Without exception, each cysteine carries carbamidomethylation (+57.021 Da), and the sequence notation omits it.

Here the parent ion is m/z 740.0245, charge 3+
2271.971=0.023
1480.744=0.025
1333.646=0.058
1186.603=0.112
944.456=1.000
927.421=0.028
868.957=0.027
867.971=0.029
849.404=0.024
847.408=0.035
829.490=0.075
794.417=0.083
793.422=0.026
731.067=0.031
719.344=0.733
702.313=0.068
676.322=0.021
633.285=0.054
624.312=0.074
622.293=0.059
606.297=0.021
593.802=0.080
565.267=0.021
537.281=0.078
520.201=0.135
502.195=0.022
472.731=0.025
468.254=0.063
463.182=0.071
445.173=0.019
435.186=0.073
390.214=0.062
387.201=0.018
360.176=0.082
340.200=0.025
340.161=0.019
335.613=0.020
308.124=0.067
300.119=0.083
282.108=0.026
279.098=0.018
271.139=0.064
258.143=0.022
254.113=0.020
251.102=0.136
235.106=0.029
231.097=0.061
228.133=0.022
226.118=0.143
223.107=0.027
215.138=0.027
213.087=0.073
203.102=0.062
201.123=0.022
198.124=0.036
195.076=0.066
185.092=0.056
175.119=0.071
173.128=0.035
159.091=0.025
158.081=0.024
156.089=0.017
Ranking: {"ETSYGLSFFK(gg)PQPGNFER": "99%"}
Modified residues: a diglycine remnant of ubiquitin on K10; Calculated mass: 2217.0491 Da; Bonds covered: 10 of 17; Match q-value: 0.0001
Peak identities:
2271.971=0.023 [?]
1480.744=0.025 [y11]
1333.646=0.058 [?]
1186.603=0.112 [y9]
944.456=1.000 [y8]
927.421=0.028 [y8-17]
868.957=0.027 [?]
867.971=0.029 [?]
849.404=0.024 [?]
847.408=0.035 [y7]
829.490=0.075 [?]
794.417=0.083 [?]
793.422=0.026 [?]
731.067=0.031 [?]
719.344=0.733 [y6]
702.313=0.068 [y6-17]
676.322=0.021 [?]
633.285=0.054 [b6-18]
624.312=0.074 [int SFFK(gg)]
622.293=0.059 [y5]
606.297=0.021 [?]
593.802=0.080 [y9^2]
565.267=0.021 [y4]
537.281=0.078 [int FFK(gg)]
520.201=0.135 [b5-18]
502.195=0.022 [?]
472.731=0.025 [y8^2]
468.254=0.063 [int K(gg)PQ]
463.182=0.071 [b4-18]
445.173=0.019 [?]
435.186=0.073 [?]
390.214=0.062 [int FK(gg)]
387.201=0.018 [?]
360.176=0.082 [y6^2]
340.200=0.025 [int K(gg)P]
340.161=0.019 [?]
335.613=0.020 [?]
308.124=0.067 [int SYG]
300.119=0.083 [b3-18]
282.108=0.026 [?]
279.098=0.018 [?]
271.139=0.064 [?]
258.143=0.022 [int GLS]
254.113=0.020 [?]
251.102=0.136 [int SY]
235.106=0.029 [int SF]
231.097=0.061 [b2]
228.133=0.022 [?]
226.118=0.143 [y3^2]
223.107=0.027 [int SY-28]
215.138=0.027 [?]
213.087=0.073 [b2-18]
203.102=0.062 [a2]
201.123=0.022 [int LS]
198.124=0.036 [?]
195.076=0.066 [?]
185.092=0.056 [?]
175.119=0.071 [y1]
173.128=0.035 [int LS-28]
159.091=0.025 [?]
158.081=0.024 [?]
156.089=0.017 [?]

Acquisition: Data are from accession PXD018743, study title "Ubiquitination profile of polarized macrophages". Derived from Mus musculus. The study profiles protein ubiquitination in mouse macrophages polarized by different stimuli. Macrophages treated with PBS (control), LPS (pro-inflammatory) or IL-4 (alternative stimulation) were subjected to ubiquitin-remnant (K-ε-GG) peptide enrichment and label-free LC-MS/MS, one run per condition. Experimental condition: material: macrophages; treatment: interleukin-4; extract: K-ε-GG ubiquitin remnant peptide enrichment. Enzymatic digestion was performed using trypsin. How were the spectra acquired? On Q Exactive, using HCD.